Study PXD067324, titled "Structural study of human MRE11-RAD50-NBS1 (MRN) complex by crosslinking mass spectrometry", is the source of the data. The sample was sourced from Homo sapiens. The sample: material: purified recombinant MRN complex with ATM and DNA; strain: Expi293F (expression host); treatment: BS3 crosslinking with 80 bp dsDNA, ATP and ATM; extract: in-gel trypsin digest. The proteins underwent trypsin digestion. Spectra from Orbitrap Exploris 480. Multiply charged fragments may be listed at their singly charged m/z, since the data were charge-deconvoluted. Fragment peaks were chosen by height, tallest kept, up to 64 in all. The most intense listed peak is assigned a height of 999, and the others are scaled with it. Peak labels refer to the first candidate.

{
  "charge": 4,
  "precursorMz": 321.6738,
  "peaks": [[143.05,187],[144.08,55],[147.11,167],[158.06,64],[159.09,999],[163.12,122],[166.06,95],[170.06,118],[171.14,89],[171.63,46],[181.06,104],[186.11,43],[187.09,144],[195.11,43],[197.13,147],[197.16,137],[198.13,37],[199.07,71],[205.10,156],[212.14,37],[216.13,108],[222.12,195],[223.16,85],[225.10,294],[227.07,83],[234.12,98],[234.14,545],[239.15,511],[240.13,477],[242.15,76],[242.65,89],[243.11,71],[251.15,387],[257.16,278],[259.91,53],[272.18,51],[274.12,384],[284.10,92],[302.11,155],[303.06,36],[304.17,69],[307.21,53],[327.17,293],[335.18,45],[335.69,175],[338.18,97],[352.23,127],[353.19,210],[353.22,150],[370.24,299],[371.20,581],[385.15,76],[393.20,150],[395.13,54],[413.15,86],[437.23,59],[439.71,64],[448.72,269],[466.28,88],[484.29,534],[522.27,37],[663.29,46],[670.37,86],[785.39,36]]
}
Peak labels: 147.11 y1 | 234.14 y2 | 371.20 y3 | 186.11 y3++ | 484.29 y4 | 242.65 y4++ | 670.37 y5 | 335.69 y5++ | 785.39 y6 | 393.20 y6++ | 257.16 b2 | 370.24 b3 | 216.13 y2-H2O | 353.19 y3-H2O | 466.28 y4-H2O | 327.17 y5-NH3++ | 448.72 y7-H2O++ | 239.15 b2-H2O | 240.13 b2-NH3 | 352.23 b3-H2O | 353.22 b3-NH3 | 223.16 internal LH-CO | 225.10 internal HS | 242.15 internal QL | 251.15 internal LH | 274.12 internal DW-CO | 302.11 internal DW | 338.18 internal LHS | 437.23 internal WLH | 159.09 Imm-W
Best hit: KQLEDWLHSK (prob. 99%)
Modified residues: none
Chemical formula: C58H90N16O17
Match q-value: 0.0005
Source protein: DNA repair protein RAD50 (RAD50, Q92878)
Species: Homo sapiens
Order not shown by the fragments: K1-Q2